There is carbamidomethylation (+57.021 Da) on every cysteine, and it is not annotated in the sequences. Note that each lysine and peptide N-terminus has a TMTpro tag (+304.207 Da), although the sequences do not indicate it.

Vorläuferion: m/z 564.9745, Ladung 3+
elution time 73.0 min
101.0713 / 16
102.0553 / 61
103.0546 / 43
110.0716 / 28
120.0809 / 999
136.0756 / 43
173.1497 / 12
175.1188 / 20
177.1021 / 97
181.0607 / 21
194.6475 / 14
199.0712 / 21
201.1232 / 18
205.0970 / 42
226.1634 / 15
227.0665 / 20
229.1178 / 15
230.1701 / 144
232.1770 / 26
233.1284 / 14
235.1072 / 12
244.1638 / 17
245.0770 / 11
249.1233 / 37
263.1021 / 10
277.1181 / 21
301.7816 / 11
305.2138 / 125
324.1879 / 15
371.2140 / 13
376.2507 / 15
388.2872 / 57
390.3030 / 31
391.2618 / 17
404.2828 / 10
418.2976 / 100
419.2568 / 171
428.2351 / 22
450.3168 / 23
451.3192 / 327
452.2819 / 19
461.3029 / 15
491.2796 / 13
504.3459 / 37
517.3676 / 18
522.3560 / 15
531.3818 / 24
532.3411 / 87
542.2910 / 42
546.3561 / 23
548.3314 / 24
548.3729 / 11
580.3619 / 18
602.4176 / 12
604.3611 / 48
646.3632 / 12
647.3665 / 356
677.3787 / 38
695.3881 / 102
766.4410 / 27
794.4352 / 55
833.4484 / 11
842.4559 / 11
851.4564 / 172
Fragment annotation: 451.32 = y1 +K, 226.16 = y1²⁺, 695.39 = y3 +ED, 842.46 = y4 +F, 419.26 = b1 +N, 532.34 = b2 +I, 647.37 = b3 +D, 794.44 = b4 +F, 851.46 = b5 +G, 548.33 = y2-H2O, 677.38 = y3-H2O, 833.45 = b5-H2O, 391.26 = a1, 504.35 = a2, 766.44 = a4, 177.10 = internal FG-CO, 201.12 = internal ID-CO, 205.10 = internal FG, 227.07 = internal ED-H2O, 229.12 = internal ID, 235.11 = internal DF-CO, 245.08 = internal ED, 249.12 = internal FE-CO, 263.10 = internal DF, 277.12 = internal FE, 102.06 = immonium E, 120.08 = immonium F, 305.21 = whole tag
Possible identities:
1. NIDFGFEDK | very strong
Modified residues: only the fixed ones | Calculated monoisotopic mass: 1691.9016 Da | Mass error: +0.1 ppm | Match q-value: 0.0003 | Precursor neutral mass: 1691.902 Da | Order not shown by the fragments: E7-D8

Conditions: The origin of the sample is Arabidopsis thaliana. Nine-day-old seedlings were lysed in SDT buffer, digested with trypsin by FASP, and 100 µg peptides per sample were TMT-labelled. The pooled peptides were fractionated and analysed by LC-MS/MS on a Q Exactive HF. Digestion: trypsin. Mass spectrometer Q Exactive HF, fragmentation HCD.